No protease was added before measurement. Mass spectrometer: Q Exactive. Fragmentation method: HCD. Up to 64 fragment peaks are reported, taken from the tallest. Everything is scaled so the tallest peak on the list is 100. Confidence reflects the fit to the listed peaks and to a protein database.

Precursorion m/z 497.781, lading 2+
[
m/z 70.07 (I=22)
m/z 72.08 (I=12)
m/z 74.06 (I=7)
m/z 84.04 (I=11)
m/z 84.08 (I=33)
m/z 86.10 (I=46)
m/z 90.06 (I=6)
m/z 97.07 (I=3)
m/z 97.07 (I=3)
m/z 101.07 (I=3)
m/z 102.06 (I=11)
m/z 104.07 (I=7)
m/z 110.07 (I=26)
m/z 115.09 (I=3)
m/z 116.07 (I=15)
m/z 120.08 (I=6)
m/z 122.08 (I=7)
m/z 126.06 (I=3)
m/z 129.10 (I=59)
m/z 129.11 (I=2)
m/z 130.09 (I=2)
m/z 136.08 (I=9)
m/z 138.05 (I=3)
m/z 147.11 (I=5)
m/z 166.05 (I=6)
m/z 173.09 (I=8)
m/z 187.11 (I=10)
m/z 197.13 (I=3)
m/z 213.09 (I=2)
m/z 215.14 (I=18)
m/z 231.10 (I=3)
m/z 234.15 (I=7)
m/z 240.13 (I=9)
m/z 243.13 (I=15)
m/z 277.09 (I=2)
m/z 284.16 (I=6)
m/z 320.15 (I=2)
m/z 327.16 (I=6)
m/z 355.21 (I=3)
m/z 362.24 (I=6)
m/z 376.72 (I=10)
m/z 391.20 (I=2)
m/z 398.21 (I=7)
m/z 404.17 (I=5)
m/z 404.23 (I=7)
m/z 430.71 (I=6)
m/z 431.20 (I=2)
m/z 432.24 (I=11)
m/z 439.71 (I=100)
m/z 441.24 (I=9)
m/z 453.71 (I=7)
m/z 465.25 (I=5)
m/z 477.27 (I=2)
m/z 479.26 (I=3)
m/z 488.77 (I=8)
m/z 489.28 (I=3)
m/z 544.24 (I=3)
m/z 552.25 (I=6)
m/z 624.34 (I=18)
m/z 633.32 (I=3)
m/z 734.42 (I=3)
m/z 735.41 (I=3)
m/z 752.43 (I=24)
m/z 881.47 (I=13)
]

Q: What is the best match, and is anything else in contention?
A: IEKFDKSK
Certainty: firm, 99%

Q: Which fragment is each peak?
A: 84.04 [immonium E-H2O] | 84.08 [immonium K-NH3] | 86.10 [immonium L/I] | 102.06 [immonium E] | 120.08 [immonium F] | 129.10 [y1-H2O+] | 130.09 [y1-NH3+] | 147.11 [y1+] | 215.14 [a2+] | 234.15 [y2+] | 243.13 [b2+] | 362.24 [y3+] | 376.72 [y6++] | 391.20 [internal KFD] | 432.24 [y7-H2O++] | 441.24 [y7++] | 477.27 [y4+] | 624.34 [y5+] | 633.32 [b5+] | 734.42 [y6-H2O+] | 735.41 [y6-NH3+] | 752.43 [y6+] | 881.47 [y7+]

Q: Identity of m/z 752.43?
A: It is y6+ at m/z 752.43: the last 6 residues (KFDKSK), charge 1+.

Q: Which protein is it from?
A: Thymosin beta-4, Y-chromosomal (TMSB4Y, O14604), residues 10 to 17 (other genes whose proteins hold it: 1).